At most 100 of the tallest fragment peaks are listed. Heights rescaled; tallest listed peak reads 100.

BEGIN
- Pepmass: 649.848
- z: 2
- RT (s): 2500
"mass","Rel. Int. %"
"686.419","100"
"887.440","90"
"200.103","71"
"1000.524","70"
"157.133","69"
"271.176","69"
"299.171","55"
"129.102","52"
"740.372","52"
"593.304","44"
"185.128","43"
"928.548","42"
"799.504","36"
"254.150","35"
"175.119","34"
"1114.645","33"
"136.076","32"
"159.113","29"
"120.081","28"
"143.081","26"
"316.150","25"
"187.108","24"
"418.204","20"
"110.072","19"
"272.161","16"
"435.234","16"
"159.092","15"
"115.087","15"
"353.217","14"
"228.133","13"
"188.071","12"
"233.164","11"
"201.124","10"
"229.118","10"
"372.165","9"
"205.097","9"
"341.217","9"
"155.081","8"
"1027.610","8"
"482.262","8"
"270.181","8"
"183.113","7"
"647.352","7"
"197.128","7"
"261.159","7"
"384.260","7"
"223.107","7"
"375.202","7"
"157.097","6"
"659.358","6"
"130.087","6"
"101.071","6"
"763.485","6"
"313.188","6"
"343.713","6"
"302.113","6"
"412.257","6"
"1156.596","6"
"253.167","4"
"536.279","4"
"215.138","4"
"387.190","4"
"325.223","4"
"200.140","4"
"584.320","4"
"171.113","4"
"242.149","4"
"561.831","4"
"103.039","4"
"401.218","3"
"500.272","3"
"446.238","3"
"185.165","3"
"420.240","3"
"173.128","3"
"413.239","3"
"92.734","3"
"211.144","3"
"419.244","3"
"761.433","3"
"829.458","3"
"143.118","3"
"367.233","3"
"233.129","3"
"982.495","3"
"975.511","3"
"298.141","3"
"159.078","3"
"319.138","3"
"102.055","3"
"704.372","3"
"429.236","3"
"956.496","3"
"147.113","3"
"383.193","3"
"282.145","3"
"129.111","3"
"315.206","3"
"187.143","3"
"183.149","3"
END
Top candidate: AAGVIFFGTPYR
Estimated probability: 99%
PTMs: none
Calculated monoisotopic mass: 1297.6819 Da
Explained intensity: 44%
Bonds covered: 9 of 11
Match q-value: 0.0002
Neutral mass: 1297.681 Da
Stretches of unproven order: P10-Y11
Labelled peaks:
887.440  y7+
200.103  b3+
1000.524  y8+
271.176  a4+
299.171  b4+
740.372  y6+
593.304  y5+
175.119  y1+
136.076  imm Y
120.081  imm F
143.081  b2+
418.204  y3-NH3+
435.234  y3+
115.087  a2+
228.133  internal-AGV
341.217  internal-AGVI
270.181  internal-GVI
384.260  a5+
412.257  b5+
536.279  y4+

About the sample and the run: The peptides come from proteins digested with trypsin. Which instrument? Q Exactive.